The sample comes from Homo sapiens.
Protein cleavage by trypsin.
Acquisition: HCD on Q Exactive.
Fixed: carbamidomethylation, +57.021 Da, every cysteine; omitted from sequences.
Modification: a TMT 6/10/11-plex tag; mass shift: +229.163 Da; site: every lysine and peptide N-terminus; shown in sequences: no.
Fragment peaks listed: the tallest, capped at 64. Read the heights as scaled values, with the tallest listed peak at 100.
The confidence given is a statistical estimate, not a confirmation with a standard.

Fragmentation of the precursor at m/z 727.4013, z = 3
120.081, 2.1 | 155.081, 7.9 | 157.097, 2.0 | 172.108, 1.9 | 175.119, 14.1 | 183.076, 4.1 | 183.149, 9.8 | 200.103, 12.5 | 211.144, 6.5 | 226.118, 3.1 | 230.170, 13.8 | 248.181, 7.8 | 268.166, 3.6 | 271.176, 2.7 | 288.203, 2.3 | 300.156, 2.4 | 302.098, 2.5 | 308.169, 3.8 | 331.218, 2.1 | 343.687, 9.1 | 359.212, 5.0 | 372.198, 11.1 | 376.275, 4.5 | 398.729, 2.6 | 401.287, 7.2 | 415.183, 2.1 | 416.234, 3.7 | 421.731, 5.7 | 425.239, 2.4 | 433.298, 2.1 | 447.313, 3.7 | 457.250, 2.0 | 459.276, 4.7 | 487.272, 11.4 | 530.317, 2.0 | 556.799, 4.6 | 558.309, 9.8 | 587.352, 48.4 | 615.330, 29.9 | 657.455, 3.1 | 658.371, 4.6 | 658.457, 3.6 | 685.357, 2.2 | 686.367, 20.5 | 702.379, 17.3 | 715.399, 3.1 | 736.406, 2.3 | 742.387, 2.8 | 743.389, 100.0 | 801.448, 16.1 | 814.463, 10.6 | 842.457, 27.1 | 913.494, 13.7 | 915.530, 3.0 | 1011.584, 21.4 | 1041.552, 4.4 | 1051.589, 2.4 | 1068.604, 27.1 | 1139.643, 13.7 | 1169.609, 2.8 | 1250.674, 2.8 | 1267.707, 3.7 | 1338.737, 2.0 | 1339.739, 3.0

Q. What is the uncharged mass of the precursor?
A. From (m/z − 1.00728) × 3 we get 2179.182 Da.

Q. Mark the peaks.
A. 155.081 (internal-GP), 157.097 (internal-GV), 172.108 (internal-AQ-CO), 175.119 (y1), 183.149 (internal-PL-CO), 200.103 (internal-AQ), 211.144 (internal-PL), 226.118 (internal-AGP), 230.170 (intact tag), 268.166 (internal-GPL), 271.176 (y2-NH3), 288.203 (y2), 300.156 (internal-GEL), 302.098 (internal-DGE), 331.218 (a1), 359.212 (b1), 401.287 (y3), 415.183 (internal-DGEL), 416.234 (b2), 425.239 (internal-PLVD), 459.276 (a3), 487.272 (b3), 530.317 (a4), 558.309 (b4), 587.352 (y5), 615.330 (b5), 658.371 (a6), 685.357 (y6-NH3), 686.367 (b6), 702.379 (y6), 715.399 (a7), 743.389 (b7), 801.448 (y7), 814.463 (a8), 842.457 (b8), 913.494 (b9), 1011.584 (y9), 1041.552 (b10), 1068.604 (y10), 1139.643 (y11), 1169.609 (b12), 1250.674 (y12-NH3), 1267.707 (y12), 1338.737 (y13), 1339.739 (y13 iso1)

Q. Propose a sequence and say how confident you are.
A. EGAAGAGVAQAGPLVDGELLR (confident, 99%)